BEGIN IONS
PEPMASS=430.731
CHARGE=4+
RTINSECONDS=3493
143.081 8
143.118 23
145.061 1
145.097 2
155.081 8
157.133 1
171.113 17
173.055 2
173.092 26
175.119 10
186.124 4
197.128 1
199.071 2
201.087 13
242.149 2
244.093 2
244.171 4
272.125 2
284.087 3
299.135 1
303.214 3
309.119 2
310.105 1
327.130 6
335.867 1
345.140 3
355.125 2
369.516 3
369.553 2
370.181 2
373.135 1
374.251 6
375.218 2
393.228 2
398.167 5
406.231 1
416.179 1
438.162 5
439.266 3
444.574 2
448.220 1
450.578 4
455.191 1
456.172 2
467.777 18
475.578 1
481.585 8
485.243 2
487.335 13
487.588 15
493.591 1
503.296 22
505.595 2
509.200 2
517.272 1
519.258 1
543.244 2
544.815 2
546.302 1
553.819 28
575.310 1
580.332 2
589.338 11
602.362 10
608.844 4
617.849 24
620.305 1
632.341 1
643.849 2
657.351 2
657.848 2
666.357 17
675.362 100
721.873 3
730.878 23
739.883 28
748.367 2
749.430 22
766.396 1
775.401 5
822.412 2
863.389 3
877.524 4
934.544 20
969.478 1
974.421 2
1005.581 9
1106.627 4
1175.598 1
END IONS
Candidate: VAAEN(deam)GATAGKFDLAKR (99%)
PTMs: deamidation on N5 | Formula: C74H122N22O25 | Calculated monoisotopic mass: 1718.8951 Da | Backbone bonds with an ion: 15 of 16 | Precursor neutral mass: 1718.895 Da | Stretches of unproven order: V1-A2
Peak identities:
  143.081 internal-AA
  143.118 a2+
  145.061 internal-N(deam)G-CO
  145.097 internal-AT-CO
  155.081 internal-AT-H2O
  171.113 b2+
  173.055 internal-N(deam)G
  173.092 internal-AT
  175.119 y1+
  186.124 internal-GK
  201.087 internal-AE
  242.149 b3+
  244.093 internal-N(deam)GA
  244.171 y4++
  272.125 internal-AAE
  303.214 y2+
  335.867 y9+++
  345.140 internal-N(deam)GAT
  373.135 internal-AEN(deam)G
  374.251 y3+
  375.218 y6++
  393.228 y11+++
  439.266 y7++
  448.220 internal-GKFD
  450.578 y13+++
  467.777 y8++
  487.335 y4+
  493.591 y14+++
  503.296 y9++
  517.272 y15+++
  543.244 b6+
  544.815 y10-H2O++
  553.819 y10++
  580.332 y11-H2O++
  589.338 y11++
  602.362 y5+
  608.844 y12-H2O++
  617.849 y12++
  666.357 y13-H2O++
  675.362 y13++
  730.878 y14-H2O++
  739.883 y14++
  749.430 y6+
  766.396 y15-H2O++
  775.401 y15++
  877.524 y7+
  934.544 y8+
  1005.581 y9+
  1106.627 y10+

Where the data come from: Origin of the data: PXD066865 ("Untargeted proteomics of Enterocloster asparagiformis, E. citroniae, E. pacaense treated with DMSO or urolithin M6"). Recorded for this sample: material: cell lysate; treatment: vehicle (DMSO); time: 4 h. The protease used was trypsin. Spectrometer: Orbitrap Fusion.